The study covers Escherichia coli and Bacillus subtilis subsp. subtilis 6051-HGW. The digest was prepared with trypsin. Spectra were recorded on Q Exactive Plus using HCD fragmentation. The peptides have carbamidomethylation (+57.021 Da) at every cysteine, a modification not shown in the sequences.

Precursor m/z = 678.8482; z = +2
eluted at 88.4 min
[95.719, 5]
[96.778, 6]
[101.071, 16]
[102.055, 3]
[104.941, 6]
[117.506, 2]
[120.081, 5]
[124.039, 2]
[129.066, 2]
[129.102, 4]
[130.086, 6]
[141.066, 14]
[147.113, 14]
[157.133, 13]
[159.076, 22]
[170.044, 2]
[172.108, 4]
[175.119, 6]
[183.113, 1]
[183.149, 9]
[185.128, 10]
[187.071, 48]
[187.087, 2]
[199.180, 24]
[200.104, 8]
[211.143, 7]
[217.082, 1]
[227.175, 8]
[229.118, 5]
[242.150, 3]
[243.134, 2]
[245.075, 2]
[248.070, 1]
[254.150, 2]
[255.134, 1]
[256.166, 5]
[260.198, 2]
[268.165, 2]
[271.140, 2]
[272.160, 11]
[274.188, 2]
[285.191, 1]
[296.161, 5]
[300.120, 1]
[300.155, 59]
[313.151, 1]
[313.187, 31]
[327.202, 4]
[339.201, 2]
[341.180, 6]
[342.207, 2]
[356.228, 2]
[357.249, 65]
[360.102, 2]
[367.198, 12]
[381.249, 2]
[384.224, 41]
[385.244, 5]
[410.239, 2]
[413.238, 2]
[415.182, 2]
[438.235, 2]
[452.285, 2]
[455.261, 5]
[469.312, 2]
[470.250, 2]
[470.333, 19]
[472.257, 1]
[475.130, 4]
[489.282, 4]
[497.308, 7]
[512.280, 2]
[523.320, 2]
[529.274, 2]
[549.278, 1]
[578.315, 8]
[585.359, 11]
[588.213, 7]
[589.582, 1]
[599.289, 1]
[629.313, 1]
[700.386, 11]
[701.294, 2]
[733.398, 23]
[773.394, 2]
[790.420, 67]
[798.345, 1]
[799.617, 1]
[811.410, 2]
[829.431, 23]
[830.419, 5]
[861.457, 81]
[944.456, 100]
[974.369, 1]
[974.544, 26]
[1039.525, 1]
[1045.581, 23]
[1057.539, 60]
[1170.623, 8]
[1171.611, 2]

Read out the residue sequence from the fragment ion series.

Precursor: m/z 678.8482; charge: 2+; neutral mass: 1355.682 Da.

y series read C-terminus first; origin at water plus a proton (19.018):
y1 147.113: +128.095 = K
y2 260.198: +113.085 = L/I
y3 357.249: +97.051 = P
y4 470.333: +113.084 = L/I
y5 585.359: +115.026 = D
y6 700.386: +115.027 = D
y7 829.431: +129.045 = E
y8 944.456: +115.025 = D
y9 1057.539: +113.083 = L/I
y10 1170.623: +113.084 = L/I
The gap from the last y ion to the whole peptide (MH+) is 186.07, which corresponds to a mass that would fit W, or A + D, or E + G

b ladder (N-terminus first), start = proton (1.007):
b? 187.071: +186.064 = a mass that would fit W, or A + D, or E + G
b? 300.155: +113.084 = L/I
b? 413.238: +113.083 = L/I

Together the steps give {186.064}LLDEDDLPLK, with each open stretch written as its mass. Mass does not tell L from I, so L stands for either.

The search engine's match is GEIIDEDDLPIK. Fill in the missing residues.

186.064 = GE (calculated 186.064)
Peptide mass: 1355.682 Da (calculated).

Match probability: 0.99
Assigned peaks: 102.055: immonium E | 129.102: y1-18 | 130.086: y1-17 | 147.113: y1 | 159.076: a2 | 183.149: internal-LP-28 | 187.071: b2 | 199.180: internal-II-28 | 211.143: internal-LP | 217.082: internal-DE-28 | 227.175: internal-II | 229.118: internal-ID | 243.134: internal-EI | 245.075: internal-DE | 260.198: y2 | 272.160: a3 | 300.155: b3 | 357.249: y3 | 360.102: internal-DED | 385.244: a4 | 413.238: b4 | 470.333: y4 | 475.130: internal-DEDD | 529.274: y9^2 | 585.359: y5 | 700.386: y6 | 829.431: y7 | 944.456: y8 | 1039.525: y9-18 | 1057.539: y9 | 1170.623: y10
Further peaks fit a co-eluting peptide: ALQAIAGPFSQVR (2+), giving 175.119: y1 | 185.128: b2 | 274.188: y2 | 313.187: b3 | 384.224: b4 | 497.308: b5 | 733.398: y6 | 790.420: y7 | 861.457: y8 | 974.544: y9 | 1045.581: y10